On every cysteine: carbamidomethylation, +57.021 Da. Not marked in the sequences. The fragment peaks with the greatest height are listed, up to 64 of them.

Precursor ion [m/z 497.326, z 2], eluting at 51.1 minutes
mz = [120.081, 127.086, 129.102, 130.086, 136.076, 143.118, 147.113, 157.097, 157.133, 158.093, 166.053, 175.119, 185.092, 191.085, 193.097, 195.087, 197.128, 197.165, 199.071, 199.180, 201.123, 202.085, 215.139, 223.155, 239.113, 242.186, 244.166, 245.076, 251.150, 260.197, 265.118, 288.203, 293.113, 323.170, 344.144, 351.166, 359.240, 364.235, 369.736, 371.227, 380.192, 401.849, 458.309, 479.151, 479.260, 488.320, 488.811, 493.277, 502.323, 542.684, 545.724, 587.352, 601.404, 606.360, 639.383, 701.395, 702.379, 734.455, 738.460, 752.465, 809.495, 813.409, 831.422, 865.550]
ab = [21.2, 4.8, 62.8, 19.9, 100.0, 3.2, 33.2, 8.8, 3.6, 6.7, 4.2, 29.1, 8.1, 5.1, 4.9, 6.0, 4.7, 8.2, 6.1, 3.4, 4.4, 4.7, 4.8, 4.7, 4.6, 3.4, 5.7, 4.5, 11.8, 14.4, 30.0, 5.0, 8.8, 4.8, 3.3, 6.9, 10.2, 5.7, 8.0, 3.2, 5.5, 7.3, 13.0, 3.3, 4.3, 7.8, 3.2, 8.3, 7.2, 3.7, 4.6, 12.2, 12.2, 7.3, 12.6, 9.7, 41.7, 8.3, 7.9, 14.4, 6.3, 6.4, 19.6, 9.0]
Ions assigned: 147.113 -> y1, 260.197 -> y2, 502.323 -> y4, 639.383 -> y5, 752.465 -> y6, 865.550 -> y7, 242.186 -> b2, 734.455 -> b6, 129.102 -> y1-H2O, 130.086 -> y1-NH3, 371.227 -> y3-H2O, 488.320 -> prec-H2O^2+, 488.811 -> prec-NH3^2+
Best hit: KLIHLEIK - 99%
Modified residues: none
Calculated monoisotopic mass: 992.6383 Da
Matched intensity: 27%
Cleavages seen: 6 of 7
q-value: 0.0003
Order taken from the database: L5-E6

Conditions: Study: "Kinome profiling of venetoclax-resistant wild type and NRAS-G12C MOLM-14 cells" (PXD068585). Organism(s): Homo sapiens. Conditions of this sample: strain: MOLM-14; material: cells; genotype: NRAS G12C; extract: multiplexed kinase inhibitor bead enrichment. The sample was digested using trypsin. MS instrument: Q Exactive HF | fragmentation: HCD.